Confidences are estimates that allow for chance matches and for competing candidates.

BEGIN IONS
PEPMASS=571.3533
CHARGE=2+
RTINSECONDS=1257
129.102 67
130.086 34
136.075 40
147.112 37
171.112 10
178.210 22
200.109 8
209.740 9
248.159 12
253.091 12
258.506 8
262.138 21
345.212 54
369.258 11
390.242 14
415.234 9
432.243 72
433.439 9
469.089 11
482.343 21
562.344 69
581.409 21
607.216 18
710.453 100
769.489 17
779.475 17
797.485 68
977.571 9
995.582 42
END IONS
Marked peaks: 147.11 is y1, 248.16 is y2, 345.21 is y3, 432.24 is y4, 369.26 is b3, 482.34 is b4, 581.41 is b5, 710.45 is b6, 797.49 is b7, 995.58 is b9, 129.10 is y1-H2O, 130.09 is y1-NH3, 779.48 is b7-H2O, 390.24 is b7-H2O++, 977.57 is b9-H2O, 769.49 is a7, 562.34 is precursor-H2O++
Best match: RLVIVESPTK
How sure: very high, 99%
Molecular formula: C51H92N14O15 | Explained intensity: 79% | Bonds covered: 7 of 9 | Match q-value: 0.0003 | Taxon: Mycolicibacterium smegmatis | Residues whose order the peaks leave open: R1-V3

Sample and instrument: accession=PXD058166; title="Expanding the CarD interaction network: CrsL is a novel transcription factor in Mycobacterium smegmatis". Sample: Mycolicibacterium smegmatis. Anti-FLAG M2 resin immunoprecipitation from lysates, elution with 3x FLAG peptide, tryptic digestion; nanoLC on Acclaim PepMap100 50 cm column coupled to Orbitrap Fusion Lumos, label-free. Conditions of this sample: material: cells; genotype: ApeB-FLAG; treatment: anhydrotetracycline induction; dose: 10 ng/mL anhydrotetracycline; time: exponential phase (6 h); medium: Middlebrook 7H9 with 0.2% glycerol and 0.05% Tween 80; extract: anti-FLAG immunoprecipitation eluate. The digest was prepared with trypsin. Precursors were fragmented using HCD; instrument: Orbitrap Fusion Lumos.